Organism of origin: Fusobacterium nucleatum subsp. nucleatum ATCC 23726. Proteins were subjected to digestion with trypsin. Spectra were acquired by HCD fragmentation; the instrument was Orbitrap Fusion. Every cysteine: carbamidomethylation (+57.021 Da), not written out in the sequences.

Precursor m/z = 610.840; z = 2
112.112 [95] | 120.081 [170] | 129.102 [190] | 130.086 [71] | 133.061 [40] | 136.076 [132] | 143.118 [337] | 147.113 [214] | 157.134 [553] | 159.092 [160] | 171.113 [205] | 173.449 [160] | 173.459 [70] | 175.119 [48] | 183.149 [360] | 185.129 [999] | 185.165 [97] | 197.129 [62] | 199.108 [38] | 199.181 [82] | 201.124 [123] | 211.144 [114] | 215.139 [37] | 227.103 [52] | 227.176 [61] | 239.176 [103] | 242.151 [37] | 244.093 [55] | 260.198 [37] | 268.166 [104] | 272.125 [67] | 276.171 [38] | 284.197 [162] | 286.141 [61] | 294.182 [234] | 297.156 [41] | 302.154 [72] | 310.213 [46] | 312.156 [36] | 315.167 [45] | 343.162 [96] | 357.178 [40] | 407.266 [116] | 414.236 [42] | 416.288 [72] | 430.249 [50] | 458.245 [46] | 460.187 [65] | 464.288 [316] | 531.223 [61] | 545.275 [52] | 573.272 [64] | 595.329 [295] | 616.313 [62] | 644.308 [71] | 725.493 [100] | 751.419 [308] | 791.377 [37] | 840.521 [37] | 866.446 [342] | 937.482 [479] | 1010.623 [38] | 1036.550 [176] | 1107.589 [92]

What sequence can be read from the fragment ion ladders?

The 2+ precursor ion, m/z 610.840, has neutral mass 1219.665 Da.

Starting from water plus a proton (19.018), the y series reads from the C-terminus:
y1 147.113: +128.095 = K
y2 294.182: +147.069 = F
y3 407.266: +113.084 = L/I
y4 464.288: +57.022 = G
y5 595.329: +131.041 = M
y ion 751.419: +156.090 = tentatively R, or G + V, order unknown
y ion 866.446: +115.027 = a mass that would fit D
y ion 937.482: +71.036 = A
y ion 1036.550: +99.068 = V
y ion 1107.589: +71.039 = A
Beyond the last y ion, up to the whole peptide (MH+): 113.08 = L/I

The b series is read from the N-terminus and starts from a proton (1.007):
b2 185.129: +184.122 = tentatively A + L/I, order unknown
b3 284.197: +99.068 = V

These singly charged ions give only part of the sequence: LAVA(115.027 Da)(156.090 Da)MGLFK. L = Leu or Ile.

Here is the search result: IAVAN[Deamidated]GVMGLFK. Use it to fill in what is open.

115.027: N[Deamidated], 115.027 by calculation
156.090: GV, 156.090 by calculation
The whole peptide comes to 1219.663 Da, against 1219.665 measured.

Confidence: 99%
Ion assignments: 185.13 (b2), 157.13 (a2), 937.48 (y9), 866.45 (y8), 143.12 (internal AV-CO), 464.29 (y4), 751.42 (y7), 595.33 (y5), 294.18 (y2), 147.11 (y1), 171.11 (internal AV), 129.10 (y1-H2O), 1036.55 (y10), 120.08 (immonium F), 284.20 (b3), 407.27 (y3), 343.16 (internal VAN[Deamidated]G), 1107.59 (y11), 302.15 (internal MGL), 130.09 (y1-NH3), 272.13 (internal N[Deamidated]GV), 286.14 (internal VAN[Deamidated]), 244.09 (internal AN[Deamidated]G), 357.18 (internal AVAN[Deamidated]), 276.17 (y2-H2O), 242.15 (internal AVA)